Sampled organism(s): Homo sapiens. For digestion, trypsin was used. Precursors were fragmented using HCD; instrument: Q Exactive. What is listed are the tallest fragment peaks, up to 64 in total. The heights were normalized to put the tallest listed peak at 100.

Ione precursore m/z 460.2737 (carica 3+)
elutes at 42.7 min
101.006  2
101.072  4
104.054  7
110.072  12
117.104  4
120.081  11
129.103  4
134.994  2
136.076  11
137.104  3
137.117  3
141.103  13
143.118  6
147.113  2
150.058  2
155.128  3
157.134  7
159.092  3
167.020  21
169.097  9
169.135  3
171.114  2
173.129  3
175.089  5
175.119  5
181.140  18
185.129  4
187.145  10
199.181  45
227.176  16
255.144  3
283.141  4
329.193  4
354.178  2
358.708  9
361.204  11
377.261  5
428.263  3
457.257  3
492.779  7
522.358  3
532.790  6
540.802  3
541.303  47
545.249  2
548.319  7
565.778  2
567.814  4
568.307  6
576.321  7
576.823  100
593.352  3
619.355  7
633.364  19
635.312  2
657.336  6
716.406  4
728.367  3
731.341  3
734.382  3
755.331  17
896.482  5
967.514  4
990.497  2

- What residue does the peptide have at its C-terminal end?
  It is arginine (R).

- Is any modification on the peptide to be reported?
  Yes, namely a heavy SILAC label on R9 and a heavy SILAC label on R12.

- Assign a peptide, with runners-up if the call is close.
  1. IIAPANMER[+6.0201]PVR[+6.0201]: high, 99%

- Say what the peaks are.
  104.05,imm(M)
141.10,internal AP-CO
157.13,internal IA-CO
169.10,internal AP
181.14,y1+
185.13,internal IA
199.18,a2+
227.18,b2+
283.14,internal PAN
354.18,internal APAN
361.20,y9+++
377.26,y3+
457.26,y7++
492.78,y8++
522.36,y4-NH3+
532.79,y9-NH3++
541.30,y9++
567.81,y10-H2O++
568.31,y10-NH3++
576.82,y10++
633.36,y11++
896.48,y7-NH3+
967.51,y8-NH3+